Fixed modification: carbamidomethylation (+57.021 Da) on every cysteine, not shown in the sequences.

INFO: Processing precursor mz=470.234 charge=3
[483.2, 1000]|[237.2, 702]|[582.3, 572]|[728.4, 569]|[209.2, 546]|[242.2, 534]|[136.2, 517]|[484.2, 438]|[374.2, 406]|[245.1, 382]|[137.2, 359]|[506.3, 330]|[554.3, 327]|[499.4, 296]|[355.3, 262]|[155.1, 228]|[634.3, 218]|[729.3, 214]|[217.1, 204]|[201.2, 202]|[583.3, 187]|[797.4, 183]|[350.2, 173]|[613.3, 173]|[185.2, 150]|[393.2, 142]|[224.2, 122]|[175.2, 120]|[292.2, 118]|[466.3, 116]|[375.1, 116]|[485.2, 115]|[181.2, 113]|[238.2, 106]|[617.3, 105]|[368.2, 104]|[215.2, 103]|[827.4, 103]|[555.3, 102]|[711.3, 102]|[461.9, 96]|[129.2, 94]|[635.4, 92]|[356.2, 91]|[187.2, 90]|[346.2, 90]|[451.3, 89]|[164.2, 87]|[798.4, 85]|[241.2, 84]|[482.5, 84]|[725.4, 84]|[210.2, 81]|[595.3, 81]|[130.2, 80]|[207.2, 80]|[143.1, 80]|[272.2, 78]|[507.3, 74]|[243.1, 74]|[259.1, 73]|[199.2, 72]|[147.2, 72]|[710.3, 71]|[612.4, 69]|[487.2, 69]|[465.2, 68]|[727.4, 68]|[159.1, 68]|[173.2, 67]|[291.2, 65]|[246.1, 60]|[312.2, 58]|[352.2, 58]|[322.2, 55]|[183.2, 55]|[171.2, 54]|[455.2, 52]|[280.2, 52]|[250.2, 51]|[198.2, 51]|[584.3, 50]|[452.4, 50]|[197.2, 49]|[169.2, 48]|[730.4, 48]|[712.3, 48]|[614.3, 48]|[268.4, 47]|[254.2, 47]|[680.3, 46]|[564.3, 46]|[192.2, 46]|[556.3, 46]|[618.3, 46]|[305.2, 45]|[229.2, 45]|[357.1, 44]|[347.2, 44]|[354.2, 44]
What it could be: {"HVMDVVDEELSK(+8)": "high, 99%"}
Modifications: a heavy SILAC label on K12 | Formula: C53[13C]6H97N13[15N]2O22S | Intensity explained: 46% | Source protein: Lon protease homolog, mitochondrial (LONP1, P36776) | Residues: 433-444 | Observed mass: 1407.680 Da | Order taken from the database: H1-V2
Fragment matches: y1 (155.1), a2 (209.2), y2-H2O (224.2), b2 (237.2), y2 (242.2), b3-H2O (350.2), y3 (355.3), y3 isotope (356.2), b3 (368.2), b4-H2O (465.2), y4-H2O (466.3), b4 (483.2), b4 isotope (484.2), a5 (554.3), b5-H2O (564.3), b5 (582.3), b5 isotope (583.3), y5-H2O (595.3), y5 (613.3), y5 isotope (614.3), y6-NH3 (711.3), y6-NH3 isotope (712.3), y6 (728.4), y6 isotope (729.3), y7 (827.4)

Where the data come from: Organism: Homo sapiens. Instrument for these spectra: Orbitrap Fusion. Fragment m/z values are accurate only to about 0.5.